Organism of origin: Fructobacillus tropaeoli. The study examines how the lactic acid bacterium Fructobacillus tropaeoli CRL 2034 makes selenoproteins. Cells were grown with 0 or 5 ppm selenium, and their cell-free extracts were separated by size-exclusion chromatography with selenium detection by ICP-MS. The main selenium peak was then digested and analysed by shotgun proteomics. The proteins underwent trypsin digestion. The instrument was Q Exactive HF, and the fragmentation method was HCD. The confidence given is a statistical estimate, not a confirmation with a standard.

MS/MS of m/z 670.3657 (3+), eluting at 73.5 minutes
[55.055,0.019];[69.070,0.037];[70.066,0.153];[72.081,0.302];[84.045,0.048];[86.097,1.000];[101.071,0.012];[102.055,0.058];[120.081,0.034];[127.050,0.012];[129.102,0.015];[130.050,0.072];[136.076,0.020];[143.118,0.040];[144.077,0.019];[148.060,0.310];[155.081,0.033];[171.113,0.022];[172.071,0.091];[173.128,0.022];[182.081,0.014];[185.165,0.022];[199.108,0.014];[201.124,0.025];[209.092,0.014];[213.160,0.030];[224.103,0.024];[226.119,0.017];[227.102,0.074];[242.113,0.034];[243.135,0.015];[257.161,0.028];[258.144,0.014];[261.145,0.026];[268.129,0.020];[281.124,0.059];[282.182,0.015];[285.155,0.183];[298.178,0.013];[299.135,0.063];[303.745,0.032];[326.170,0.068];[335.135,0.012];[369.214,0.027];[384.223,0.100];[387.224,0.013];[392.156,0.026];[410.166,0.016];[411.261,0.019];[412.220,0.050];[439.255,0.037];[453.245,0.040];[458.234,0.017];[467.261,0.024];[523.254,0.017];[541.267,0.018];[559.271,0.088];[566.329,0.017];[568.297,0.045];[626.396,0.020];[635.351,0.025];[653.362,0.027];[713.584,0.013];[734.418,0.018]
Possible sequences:
1) NGIVTVSVLPEVIEPGSGIE [90%]
Mods: none
Elemental formula: C89H149N21O31
Monoisotopic mass: 2008.0728 Da
Error: +1.2 ppm
Observed mass: 2008.075 Da
Stretches of unproven order: N1-G2, T5-E14, P15-G18
Ion assignments:
[55.055,0.019] unknown;[69.070,0.037] unknown;[70.066,0.153] immonium P;[72.081,0.302] immonium V;[84.045,0.048] immonium E-H2O;[86.097,1.000] immonium L/I;[101.071,0.012] unknown;[102.055,0.058] immonium E;[120.081,0.034] unknown;[127.050,0.012] unknown;[129.102,0.015] unknown;[130.050,0.072] y(1)-H2O;[136.076,0.020] unknown;[143.118,0.040] internal GI-CO;[144.077,0.019] a(2);[148.060,0.310] y(1);[155.081,0.033] internal PG;[171.113,0.022] internal GI;[172.071,0.091] b(2);[173.128,0.022] internal VT-CO;[182.081,0.014] unknown;[185.165,0.022] internal IV-CO;[199.108,0.014] internal PE-CO;[201.124,0.025] internal VT;[209.092,0.014] internal PE-H2O;[213.160,0.030] internal IV;[224.103,0.024] internal PGS-H2O;[226.119,0.017] unknown;[227.102,0.074] internal PE;[242.113,0.034] internal PGS;[243.135,0.015] y(2)-H2O;[257.161,0.028] a(3);[258.144,0.014] internal SGI;[261.145,0.026] y(2);[268.129,0.020] b(3)-NH3;[281.124,0.059] unknown;[282.182,0.015] unknown;[285.155,0.183] b(3);[298.178,0.013] unknown;[299.135,0.063] internal PGSG;[303.745,0.032] unknown;[326.170,0.068] internal PEV;[335.135,0.012] unknown;[369.214,0.027] unknown;[384.223,0.100] b(4);[387.224,0.013] internal VTVS;[392.156,0.026] unknown;[410.166,0.016] unknown;[411.261,0.019] unknown;[412.220,0.050] internal PGSGI;[439.255,0.037] internal VLPE;[453.245,0.040] unknown;[458.234,0.017] unknown;[467.261,0.024] b(5)-H2O;[523.254,0.017] unknown;[541.267,0.018] unknown;[559.271,0.088] y(6);[566.329,0.017] b(6)-H2O;[568.297,0.045] internal PEVIE;[626.396,0.020] unknown;[635.351,0.025] unknown;[653.362,0.027] b(7)-H2O;[713.584,0.013] unknown;[734.418,0.018] unknown